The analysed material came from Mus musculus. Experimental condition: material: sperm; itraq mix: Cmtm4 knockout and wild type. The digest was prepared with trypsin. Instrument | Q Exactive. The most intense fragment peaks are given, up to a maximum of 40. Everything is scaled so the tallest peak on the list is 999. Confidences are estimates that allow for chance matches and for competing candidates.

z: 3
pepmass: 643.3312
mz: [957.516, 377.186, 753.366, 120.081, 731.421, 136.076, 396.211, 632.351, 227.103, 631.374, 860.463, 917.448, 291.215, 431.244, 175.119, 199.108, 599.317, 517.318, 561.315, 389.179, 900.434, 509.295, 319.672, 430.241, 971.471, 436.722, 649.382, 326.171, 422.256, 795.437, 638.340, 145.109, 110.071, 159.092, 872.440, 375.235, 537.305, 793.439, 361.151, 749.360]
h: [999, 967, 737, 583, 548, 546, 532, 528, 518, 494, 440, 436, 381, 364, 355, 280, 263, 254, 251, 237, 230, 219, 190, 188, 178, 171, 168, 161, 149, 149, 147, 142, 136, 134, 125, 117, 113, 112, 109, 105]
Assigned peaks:
110.071  imm H
120.081  imm F
145.109  tag ion
159.092  imm W
175.119  y1+
199.108  internal PE-CO
227.103  internal PE
319.672  b4++
326.171  internal PEV
375.235  y3+
377.186  b5++
396.211  b2+
509.295  b3+
561.315  y4+
632.351  y5+
638.340  b4+
731.421  y6+
753.366  b5+
860.463  y7+
872.440  a6+
900.434  b6+
957.516  y8+
971.471  b7+
Possible sequences: {"(+144.10)-NHIEDFAPEVAWVTR": 0.99}
Formula: C85[13C]3H130N23[15N]O25; Monoisotopic mass: 1926.9710 Da; Mass error: +0.4 ppm; Bonds covered: 12 of 14; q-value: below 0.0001; From protein: Bifunctional glutamate/proline--tRNA ligase (Eprs1, Q8CGC7); Protein positions: 1092-1106; Protein's organism: Mus musculus; Measured neutral mass: 1926.972 Da; Residues whose order the peaks leave open: N1-H2, V13-T14